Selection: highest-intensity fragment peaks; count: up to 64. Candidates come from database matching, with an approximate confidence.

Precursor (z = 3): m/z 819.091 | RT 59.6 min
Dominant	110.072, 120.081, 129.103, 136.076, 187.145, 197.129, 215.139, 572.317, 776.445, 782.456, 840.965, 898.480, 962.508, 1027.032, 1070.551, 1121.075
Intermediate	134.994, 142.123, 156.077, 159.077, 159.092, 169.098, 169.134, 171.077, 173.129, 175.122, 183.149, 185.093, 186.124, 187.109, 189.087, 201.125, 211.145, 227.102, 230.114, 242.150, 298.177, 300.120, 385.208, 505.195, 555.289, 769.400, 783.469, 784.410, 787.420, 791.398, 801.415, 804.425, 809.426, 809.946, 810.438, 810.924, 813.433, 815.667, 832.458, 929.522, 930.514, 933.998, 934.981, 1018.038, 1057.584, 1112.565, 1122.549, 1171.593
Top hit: LTTSEGADEPQRLQFPLPTAQR [confident]
Monoisotopic mass: 2454.2503 Da
Matched intensity: 65%
Cleavages seen: 14 of 21
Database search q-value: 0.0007
From protein: Galactokinase (GALK1, P51570)
Protein positions: 76-97
Species: Homo sapiens
Observed mass: 2454.251 Da
Ion assignments: imm(F) (120.081); internal TS-18 (171.077); y1 (175.122); internal PL-28 (183.149); a2 (187.145); internal TS (189.087); b2-18 (197.129); internal PL (211.145); b2 (215.139); internal EP (227.102); internal LQ (242.150); b3-18 (298.177); b4-18 (385.208); y5-17 (555.289); y5 (572.317); y13^2 (776.445); y7 (782.456); y14-17^2 (832.458); y14^2 (840.965); y15^2 (898.480); y8 (929.522); y16^2 (933.998); y17^2 (962.508); y18^2 (1027.032); y9 (1057.584); y19^2 (1070.551); y20-17^2 (1112.565); y20^2 (1121.075); y21^2 (1171.593)

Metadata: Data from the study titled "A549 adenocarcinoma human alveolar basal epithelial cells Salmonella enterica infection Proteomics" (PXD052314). Species in the dataset: Escherichia coli and Homo sapiens. Recorded for this sample: strain: A549; material: cells. There was no protease digestion in this experiment. The instrument was Orbitrap Exploris 480, and the fragmentation method was HCD.